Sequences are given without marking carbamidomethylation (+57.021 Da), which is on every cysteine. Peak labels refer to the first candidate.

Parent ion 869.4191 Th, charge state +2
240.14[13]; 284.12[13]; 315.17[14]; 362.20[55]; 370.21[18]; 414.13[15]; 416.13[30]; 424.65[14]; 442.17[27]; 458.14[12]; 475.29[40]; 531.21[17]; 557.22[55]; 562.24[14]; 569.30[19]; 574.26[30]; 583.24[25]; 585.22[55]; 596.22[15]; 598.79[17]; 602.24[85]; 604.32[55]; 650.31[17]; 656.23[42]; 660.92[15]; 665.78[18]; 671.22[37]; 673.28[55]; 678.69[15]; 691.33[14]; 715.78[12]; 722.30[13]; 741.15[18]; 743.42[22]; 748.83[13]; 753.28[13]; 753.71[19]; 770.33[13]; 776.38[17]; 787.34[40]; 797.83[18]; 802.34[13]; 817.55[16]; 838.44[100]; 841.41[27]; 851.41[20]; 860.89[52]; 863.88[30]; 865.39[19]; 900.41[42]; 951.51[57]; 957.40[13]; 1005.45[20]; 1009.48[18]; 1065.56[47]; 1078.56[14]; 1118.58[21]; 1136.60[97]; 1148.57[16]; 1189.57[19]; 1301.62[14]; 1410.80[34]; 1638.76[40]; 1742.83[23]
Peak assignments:
362.20 y3 +SQK
475.29 y4 +I
604.32 y5 +E
838.44 y7 +SF
951.51 y8 +L
1065.56 y9 +N
1136.60 y10 +A
776.38 y14++
1638.76 y15 +S
531.21 b5
602.24 b6 +A
673.28 b7 +A
900.41 b9 +NL
1118.58 y10-H2O
284.12 b3-H2O
585.22 b6-NH3
860.89 prec-NH3++
315.17 NLS internal
Best hit: VSDDNAANLSFEISQK
Chance of being right: 0.99
Modifications: none
Chemical formula: C73H116N20O29
Theoretical neutral mass: 1736.8217 Da
Precursor mass error: +1.1 ppm
Share of listed intensity explained: 48%
From protein: Ribonuclease Y (rny, A5FNQ7)
Location: 478-493
Taxon: Flavobacterium johnsoniae
Order taken from the database: D3-N5, S10-F11, S14-K16

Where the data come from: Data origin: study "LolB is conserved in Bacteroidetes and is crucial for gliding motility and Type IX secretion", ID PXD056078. Species: Flavobacterium johnsoniae. Digested with trypsin. The peptides were measured on timsTOF Pro.